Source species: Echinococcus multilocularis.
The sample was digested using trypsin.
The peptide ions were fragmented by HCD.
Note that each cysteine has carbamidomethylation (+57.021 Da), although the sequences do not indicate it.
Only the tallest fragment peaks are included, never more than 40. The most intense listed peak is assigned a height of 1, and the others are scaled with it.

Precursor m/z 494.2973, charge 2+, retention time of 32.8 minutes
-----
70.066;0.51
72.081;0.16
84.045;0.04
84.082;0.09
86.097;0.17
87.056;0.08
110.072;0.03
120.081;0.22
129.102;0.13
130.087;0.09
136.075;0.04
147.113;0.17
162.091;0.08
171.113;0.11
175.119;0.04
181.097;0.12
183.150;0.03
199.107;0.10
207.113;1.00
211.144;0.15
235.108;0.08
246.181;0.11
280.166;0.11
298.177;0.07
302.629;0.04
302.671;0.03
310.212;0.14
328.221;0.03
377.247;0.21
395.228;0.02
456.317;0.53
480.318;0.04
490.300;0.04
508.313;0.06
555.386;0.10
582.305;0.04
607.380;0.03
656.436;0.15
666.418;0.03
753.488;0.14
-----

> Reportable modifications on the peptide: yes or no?
No modification to report.

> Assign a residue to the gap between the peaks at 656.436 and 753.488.
For a gap of 97.052, the match is proline (P), with residue mass 97.053.

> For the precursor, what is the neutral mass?
986.580 Da, i.e. (m/z − 1.00728) × 2.

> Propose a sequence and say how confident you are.
SFPTVPLVK (99%)

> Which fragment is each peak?
y1	147.113
y2	246.181
y4	456.317
y5	555.386
y6	656.436
y7	753.488
y7++	377.247
b2	235.108
y1-H2O	129.102
y1-NH3	130.087
a2	207.113
int PT-CO	171.113
int PT-H2O	181.097
int PL-CO	183.150
int PT	199.107
int PL	211.144
int PTV-H2O	280.166
int PTV	298.177
int VPL	310.212
int PTVP	395.228
int PTVPL	508.313
int PTVPLV	607.380
imm(P)	70.066
imm(V)	72.081
imm(K-NH3)	84.082
imm(L/I)	86.097
imm(F)	120.081

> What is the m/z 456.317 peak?
The peak at m/z 456.317 is assigned to y4, which represents the last 4 residues (PLVK), charge 1+.

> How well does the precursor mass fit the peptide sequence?
theoretical_mz=494.2973; error=0.0 ppm.

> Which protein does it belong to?
UTP--glucose-1-phosphate uridylyltransferase (EmuJ_000843500, A0A068Y7S5), residues 422 to 430.